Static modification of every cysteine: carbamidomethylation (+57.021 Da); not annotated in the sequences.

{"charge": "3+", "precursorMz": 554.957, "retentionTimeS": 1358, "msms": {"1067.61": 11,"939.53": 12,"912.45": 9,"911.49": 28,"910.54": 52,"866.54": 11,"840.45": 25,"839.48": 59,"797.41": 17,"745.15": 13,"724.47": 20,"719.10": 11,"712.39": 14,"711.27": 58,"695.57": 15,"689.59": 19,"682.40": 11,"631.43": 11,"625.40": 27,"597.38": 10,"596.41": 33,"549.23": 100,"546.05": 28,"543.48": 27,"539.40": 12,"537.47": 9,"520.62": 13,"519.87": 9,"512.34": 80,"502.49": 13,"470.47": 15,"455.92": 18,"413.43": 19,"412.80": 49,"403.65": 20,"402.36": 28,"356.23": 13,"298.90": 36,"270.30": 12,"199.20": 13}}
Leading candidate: ERPEIVDLDGHQVR
Certainty: 0.50
Also possible: ERPELVDLDGHQVR, 0.50
Mass alone cannot separate the I and L versions.
Fragment ions, assuming the first: 270.30 = y4²⁺, 298.90 = y5²⁺, 356.23 = y6²⁺, 402.36 = y3, 412.80 = y7²⁺, 470.47 = y8²⁺, 512.34 = b4, 519.87 = y9²⁺, 539.40 = y4, 549.23 = precursor-H2O³⁺, 596.41 = y5, 597.38 = y5 iso1, 625.40 = b5, 631.43 = b11²⁺, 689.59 = y12²⁺, 695.57 = b12²⁺, 711.27 = y6, 712.39 = y6 iso1, 724.47 = b6, 745.15 = b13²⁺, 839.48 = b7, 840.45 = b7 iso1, 939.53 = y8, 1067.61 = b9

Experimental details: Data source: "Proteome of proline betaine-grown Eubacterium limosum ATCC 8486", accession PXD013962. Material from Eubacterium limosum was analysed. Sample details: strain: ATCC 8486; material: cells; medium: defined medium with 50 mM proline betaine; treatment: growth substrate proline betaine. The digestion used trypsin. The instrument was Orbitrap Fusion. The fragment scans are low resolution (about ±0.5 m/z).